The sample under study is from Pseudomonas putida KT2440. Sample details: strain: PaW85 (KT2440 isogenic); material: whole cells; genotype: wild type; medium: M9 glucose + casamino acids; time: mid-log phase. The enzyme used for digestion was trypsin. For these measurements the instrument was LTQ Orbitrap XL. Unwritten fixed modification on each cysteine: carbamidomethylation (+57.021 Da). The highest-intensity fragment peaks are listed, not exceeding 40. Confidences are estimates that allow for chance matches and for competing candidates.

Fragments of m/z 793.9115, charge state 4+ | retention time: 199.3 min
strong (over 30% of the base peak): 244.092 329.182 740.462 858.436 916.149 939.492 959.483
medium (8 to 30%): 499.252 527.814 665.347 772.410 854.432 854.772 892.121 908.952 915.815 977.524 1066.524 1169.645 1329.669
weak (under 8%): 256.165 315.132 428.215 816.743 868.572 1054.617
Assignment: AGDIAALIGMKDVTTGDTLCN[+0.9840]ADKPIILER
Match confidence: 99%
Modifications: deamidation on N21 | Theoretical neutral mass: 3171.6156 Da | Precursor mass error: +0.4 ppm | Intensity explained: 90% | Backbone bonds with an ion: 16 of 29 | Protein's organism: Pseudomonas putida | Neutral mass: 3171.617 Da | Order not fixed by the main ion series: A1-D3, G9-K11, D12-V13, G16-D17, T18-L19, A22-D23, P25-R30
Peak labels:
| m/z | ion |
|---|---|
| 740.46 | y(6) |
| 868.57 | y(7) |
| 1054.62 | y(9) |
| 527.81 | y(9)^2+ |
| 1169.65 | y(10) |
| 1329.67 | y(11) |
| 665.35 | y(11)^2+ |
| 772.41 | y(13)^2+ |
| 858.44 | y(15)^2+ |
| 908.95 | y(16)^2+ |
| 959.48 | y(17)^2+ |
| 1066.52 | y(19)^2+ |
| 816.74 | y(22)^3+ |
| 854.43 | y(23)^3+ |
| 892.12 | y(24)^3+ |
| 915.82 | y(25)^3+ |
| 939.49 | y(26)^3+ |
| 244.09 | b(3) |
| 428.22 | b(5) |
| 499.25 | b(6) |
| 256.17 | int. IAA |
| 854.77 | y(23)^3+ 13C |
| 916.15 | y(25)^3+ 13C |